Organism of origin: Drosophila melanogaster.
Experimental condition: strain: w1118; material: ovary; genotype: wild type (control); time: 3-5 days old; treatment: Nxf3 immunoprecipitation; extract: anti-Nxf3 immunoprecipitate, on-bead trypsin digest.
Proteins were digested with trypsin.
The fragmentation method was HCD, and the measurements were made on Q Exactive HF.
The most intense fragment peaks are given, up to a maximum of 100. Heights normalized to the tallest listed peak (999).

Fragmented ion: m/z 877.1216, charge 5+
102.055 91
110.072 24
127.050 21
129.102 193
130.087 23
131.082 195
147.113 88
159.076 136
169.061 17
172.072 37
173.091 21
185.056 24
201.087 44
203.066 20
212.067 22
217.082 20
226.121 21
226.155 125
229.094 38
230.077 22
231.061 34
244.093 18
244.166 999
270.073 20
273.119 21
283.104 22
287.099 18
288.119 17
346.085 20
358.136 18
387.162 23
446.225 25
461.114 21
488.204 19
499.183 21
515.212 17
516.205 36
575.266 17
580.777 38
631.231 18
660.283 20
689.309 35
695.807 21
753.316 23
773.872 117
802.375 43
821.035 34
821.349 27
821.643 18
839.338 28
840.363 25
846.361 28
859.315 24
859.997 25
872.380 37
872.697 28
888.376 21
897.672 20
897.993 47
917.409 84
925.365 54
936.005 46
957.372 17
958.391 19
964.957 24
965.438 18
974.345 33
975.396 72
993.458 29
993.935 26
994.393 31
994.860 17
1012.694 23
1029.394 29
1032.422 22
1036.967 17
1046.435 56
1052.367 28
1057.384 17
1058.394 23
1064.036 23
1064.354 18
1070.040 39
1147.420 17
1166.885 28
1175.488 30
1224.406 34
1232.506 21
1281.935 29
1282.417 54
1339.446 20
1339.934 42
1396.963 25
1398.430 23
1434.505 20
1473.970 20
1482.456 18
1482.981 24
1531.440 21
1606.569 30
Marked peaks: 244.166 y2, 131.082 a2, 129.102 y1-H2O, 159.076 b2, 226.155 y2-H2O, 102.055 Imm-E, 147.113 y1, 917.409 y8, 975.396 b9, 1046.435 b10, 925.365 y17^2, 936.005 y25^3, 201.087 internal EA, 580.777 y10^2, 229.094 internal NN, 172.072 internal GN, 516.205 b5, 689.309 y6, 231.061 internal DD, 974.345 y26^3, 1175.488 b11, 846.361 b8, 839.338 y15^2, 446.225 y4, 110.072 Imm-H, 185.056 internal SD-H2O, 859.315 y23^3, 1012.694 y27^3, 130.087 y1-NH3, 753.316 y13^2, 387.162 b4, 230.077 internal ND, 695.807 y12^2, 273.119 b3, 499.183 b5-NH3, 461.114 internal DDDD, 1232.506 b12, 173.091 internal EA-CO, 217.082 internal SE, 346.085 internal DDD, 203.066 internal SD, 488.204 b9^2, 358.136 internal NNE, 244.093 internal NE, 631.231 b6, 287.099 internal GND, 288.119 internal SEA, 515.212 b10-NH3^2, 575.266 y5
Candidate: SANNEDKSEAEGNDDDDDDDDEHGDGDDDDDKDLNESDPK - very strong
Modifications: none
Formula: C165H241N49O92
Theoretical neutral mass: 4380.5686 Da
Error: +0.7 ppm
Matched intensity: 69%
Bond coverage: 25 of 39
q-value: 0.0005
Observed mass: 4380.572 Da
Order taken from the database: S1-A2, K7-S8, D18-H23, G24-D25, G26-D27, D31-K32, D33-L34, S37-D38